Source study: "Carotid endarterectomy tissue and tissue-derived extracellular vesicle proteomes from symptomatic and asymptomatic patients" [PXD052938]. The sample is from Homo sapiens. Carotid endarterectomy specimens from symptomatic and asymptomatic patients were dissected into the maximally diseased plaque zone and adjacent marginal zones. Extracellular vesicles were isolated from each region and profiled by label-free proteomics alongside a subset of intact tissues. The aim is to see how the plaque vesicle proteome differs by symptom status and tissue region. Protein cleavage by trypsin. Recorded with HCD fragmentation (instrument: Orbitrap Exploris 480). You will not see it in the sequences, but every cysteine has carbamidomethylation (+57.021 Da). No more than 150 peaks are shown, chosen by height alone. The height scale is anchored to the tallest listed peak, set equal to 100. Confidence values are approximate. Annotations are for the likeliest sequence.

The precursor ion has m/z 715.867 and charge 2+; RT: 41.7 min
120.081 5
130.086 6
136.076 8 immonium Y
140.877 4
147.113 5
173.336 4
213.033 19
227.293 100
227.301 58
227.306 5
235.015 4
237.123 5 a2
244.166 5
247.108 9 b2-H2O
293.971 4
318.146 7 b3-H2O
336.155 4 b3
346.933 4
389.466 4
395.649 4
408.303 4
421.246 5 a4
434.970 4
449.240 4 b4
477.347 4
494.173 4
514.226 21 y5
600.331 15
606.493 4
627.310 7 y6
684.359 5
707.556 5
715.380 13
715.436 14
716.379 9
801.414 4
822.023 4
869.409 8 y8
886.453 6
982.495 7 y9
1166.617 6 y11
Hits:
  YTAILNQIPSHSS - 0.99
Modifications: none; Theoretical neutral mass: 1429.7201 Da; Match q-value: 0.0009; Source protein: Collagen alpha-1(XIV) chain (COL14A1, Q05707); Location: 1635-1647; Measured neutral mass: 1429.719 Da; Cleavage: one end was not made by the enzyme; Residues the ladder does not order: Y1-T2, N6-Q7, P9-S13